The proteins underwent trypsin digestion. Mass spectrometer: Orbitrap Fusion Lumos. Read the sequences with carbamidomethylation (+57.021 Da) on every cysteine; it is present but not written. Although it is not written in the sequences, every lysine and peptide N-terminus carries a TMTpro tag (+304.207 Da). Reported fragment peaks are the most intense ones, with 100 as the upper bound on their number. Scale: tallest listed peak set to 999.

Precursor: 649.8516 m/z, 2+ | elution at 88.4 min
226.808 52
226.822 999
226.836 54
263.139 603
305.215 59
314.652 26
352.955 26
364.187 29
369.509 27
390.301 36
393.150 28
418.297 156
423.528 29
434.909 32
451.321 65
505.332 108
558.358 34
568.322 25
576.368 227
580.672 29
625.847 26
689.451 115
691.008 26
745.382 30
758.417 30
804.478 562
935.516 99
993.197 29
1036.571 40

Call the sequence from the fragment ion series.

The precursor has m/z 649.8516 and charge 2+, which gives a neutral mass of 1297.689 Da.

b series | from N-terminus | start H+ (1.007):
b1 418.297: +417.290 = L/I with the terminal +304.21
b2 505.332: +87.035 = S
b3 576.368: +71.036 = A
b4 689.451: +113.083 = L/I
b5 804.478: +115.027 = D
b6 935.516: +131.038 = M
b7 1036.571: +101.055 = T
Last b ion to whole peptide (MH+, less water): 244.11 = tentatively F + P, or L/I + M, order unknown

Reading, N- to C-terminus: LSALDMT{244.11} (unresolved stretches are given as masses). Each L may be isoleucine.

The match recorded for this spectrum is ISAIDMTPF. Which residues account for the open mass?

PF accounts for the 244.11 gap (calc. 244.121).
Whole peptide: calculated 1297.691 Da, measured 1297.689.

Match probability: 99%
Peak assignments: y2 263.14, b5 804.48, b3 576.37, b1 418.30, b4 689.45, b2 505.33, b6 935.52, whole tag 305.22, b7 1036.57, a1 390.30, b3-H2O 558.36, y3 364.19